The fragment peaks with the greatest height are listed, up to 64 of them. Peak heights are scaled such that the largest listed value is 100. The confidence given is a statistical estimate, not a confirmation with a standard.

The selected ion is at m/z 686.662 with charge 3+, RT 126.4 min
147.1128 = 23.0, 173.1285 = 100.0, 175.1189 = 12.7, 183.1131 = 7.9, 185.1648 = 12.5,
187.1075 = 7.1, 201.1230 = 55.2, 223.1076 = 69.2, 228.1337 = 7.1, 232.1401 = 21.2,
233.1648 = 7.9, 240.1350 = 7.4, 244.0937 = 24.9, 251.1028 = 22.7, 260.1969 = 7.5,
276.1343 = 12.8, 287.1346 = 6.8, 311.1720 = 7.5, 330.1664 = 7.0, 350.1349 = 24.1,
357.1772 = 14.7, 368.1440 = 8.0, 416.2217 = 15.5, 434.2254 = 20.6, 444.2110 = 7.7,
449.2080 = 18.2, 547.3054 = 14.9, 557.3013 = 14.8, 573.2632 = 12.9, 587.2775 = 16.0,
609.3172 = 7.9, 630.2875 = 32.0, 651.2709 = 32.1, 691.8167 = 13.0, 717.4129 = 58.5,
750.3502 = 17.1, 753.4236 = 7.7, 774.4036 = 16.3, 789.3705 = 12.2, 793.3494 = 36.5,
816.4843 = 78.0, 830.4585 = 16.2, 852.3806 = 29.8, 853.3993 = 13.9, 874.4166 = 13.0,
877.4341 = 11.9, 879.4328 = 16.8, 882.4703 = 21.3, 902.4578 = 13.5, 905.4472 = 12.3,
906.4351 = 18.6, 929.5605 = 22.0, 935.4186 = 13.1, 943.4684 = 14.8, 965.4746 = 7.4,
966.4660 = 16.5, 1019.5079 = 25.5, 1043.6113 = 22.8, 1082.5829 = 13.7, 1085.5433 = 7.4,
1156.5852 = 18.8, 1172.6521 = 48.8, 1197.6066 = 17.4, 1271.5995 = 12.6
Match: SYLNNFYHLLYGPEDGR - 0.99
PTMs: none
Molecular formula: C95H132N24O28
Calculated mass: 2056.9643 Da
Matched intensity: 21%
Bonds covered: 9 of 16
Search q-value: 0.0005
From protein: Putative hydrolase (Bd3462, Q6MHS7)
Location: 2-18
Protein's organism: Bdellovibrio bacteriovorus
Neutral mass: 2056.964 Da
Peak identities:
175.12 → y1
223.11 → a2
232.14 → y2
251.10 → b2
287.13 → y5²⁺
573.26 → y5
630.29 → y6
793.35 → y7
906.44 → y8
1019.51 → y9
1156.59 → y10

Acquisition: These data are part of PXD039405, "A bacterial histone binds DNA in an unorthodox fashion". Sample conditions: organism: Bdellovibrio bacteriovorus; material: cells; extract: whole cell extract; method: Q Exactive, HCD, 120 min gradient. The protease here was trypsin. Frag. method: HCD.